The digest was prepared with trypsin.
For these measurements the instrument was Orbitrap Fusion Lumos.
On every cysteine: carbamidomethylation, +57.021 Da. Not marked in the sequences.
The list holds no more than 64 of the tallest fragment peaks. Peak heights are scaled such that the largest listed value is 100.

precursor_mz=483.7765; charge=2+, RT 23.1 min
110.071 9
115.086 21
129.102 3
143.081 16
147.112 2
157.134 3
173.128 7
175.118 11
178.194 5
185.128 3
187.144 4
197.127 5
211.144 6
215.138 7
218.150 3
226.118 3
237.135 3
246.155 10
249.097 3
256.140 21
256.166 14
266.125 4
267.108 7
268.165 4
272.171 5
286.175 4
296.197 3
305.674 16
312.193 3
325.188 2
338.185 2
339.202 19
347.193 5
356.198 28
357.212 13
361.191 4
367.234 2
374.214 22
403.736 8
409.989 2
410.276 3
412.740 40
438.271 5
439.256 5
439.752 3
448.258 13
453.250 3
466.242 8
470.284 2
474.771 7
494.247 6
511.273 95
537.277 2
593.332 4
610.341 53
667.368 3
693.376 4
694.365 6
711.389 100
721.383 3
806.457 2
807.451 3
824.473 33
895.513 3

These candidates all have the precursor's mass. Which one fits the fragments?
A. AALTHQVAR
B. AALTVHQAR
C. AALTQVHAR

Choice B (AALTVHQAR). Counting the matched b and y ions gives 13 for A, 16 for B and 13 for C.

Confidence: 0.99
Marked peaks:
Imm-H: 110.071
a2: 115.086
b2: 143.081
internal AL-CO: 157.134
y1: 175.118
internal AL: 185.128
internal LT-CO: 187.144
internal LT-H2O: 197.127
internal LT: 215.138
internal VH: 237.135
y2: 246.155
y4++: 256.140
b3: 256.166
internal HQ: 266.125
internal ALT-H2O: 268.165
internal ALT: 286.175
y5++: 305.674
internal TVH: 338.185
b4-H2O: 339.202
y6-H2O++: 347.193
y6++: 356.198
b4: 357.212
y3: 374.214
y7-H2O++: 403.736
y7++: 412.740
b5-H2O: 438.271
y8-H2O++: 439.256
y8++: 448.258
internal TVHQ: 466.242
p-H2O++: 474.771
y4-NH3: 494.247
y4: 511.273
y5: 610.341
y6-H2O: 693.376
y6-NH3: 694.365
y6: 711.389
y7-H2O: 806.457
y7-NH3: 807.451
y7: 824.473
y8: 895.513